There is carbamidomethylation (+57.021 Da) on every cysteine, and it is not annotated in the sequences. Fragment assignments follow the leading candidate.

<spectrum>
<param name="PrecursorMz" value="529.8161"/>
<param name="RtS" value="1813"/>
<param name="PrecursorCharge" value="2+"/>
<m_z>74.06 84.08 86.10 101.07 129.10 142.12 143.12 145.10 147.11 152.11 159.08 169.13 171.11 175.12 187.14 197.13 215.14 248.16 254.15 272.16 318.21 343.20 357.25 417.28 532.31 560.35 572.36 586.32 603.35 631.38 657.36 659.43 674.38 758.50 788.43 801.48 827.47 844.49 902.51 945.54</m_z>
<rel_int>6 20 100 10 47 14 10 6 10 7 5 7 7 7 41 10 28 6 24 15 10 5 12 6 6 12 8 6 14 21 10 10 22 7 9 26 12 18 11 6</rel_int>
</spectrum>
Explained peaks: 147.11 = y(1), 318.21 = y(2), 417.28 = y(3), 532.31 = y(4), 603.35 = y(5), 674.38 = y(6), 844.49 = y(8), 945.54 = y(9), 215.14 = b(2), 272.16 = b(3), 129.10 = y(1)-H2O, 586.32 = y(5)-NH3, 657.36 = y(6)-NH3, 827.47 = y(8)-NH3, 197.13 = b(2)-H2O, 254.15 = b(3)-H2O, 187.14 = a(2), 143.12 = int(GL-CO), 159.08 = int(TG), 171.11 = int(GL), 343.20 = int(TGLA), 74.06 = Imm-T, 84.08 = Imm-K-NH3, 86.10 = Imm-L/I
Plausible peptides: {"LTGLAADVK[+43.0058]K": "high"}
Share of listed intensity explained: 72%

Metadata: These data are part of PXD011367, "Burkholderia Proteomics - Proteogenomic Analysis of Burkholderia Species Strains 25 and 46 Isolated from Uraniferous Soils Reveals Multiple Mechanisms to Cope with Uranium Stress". Sample organism: Burkholderia sp. H5.7(2011). The sample: strain: SRS-46; genome: SAMN08567954; material: cells; treatment: uranyl nitrate; dose: 1000 µM uranium; time: 1 day; medium: 4 M medium with 0.04% yeast extract. Protease: trypsin. Analysis was carried out on Q Exactive.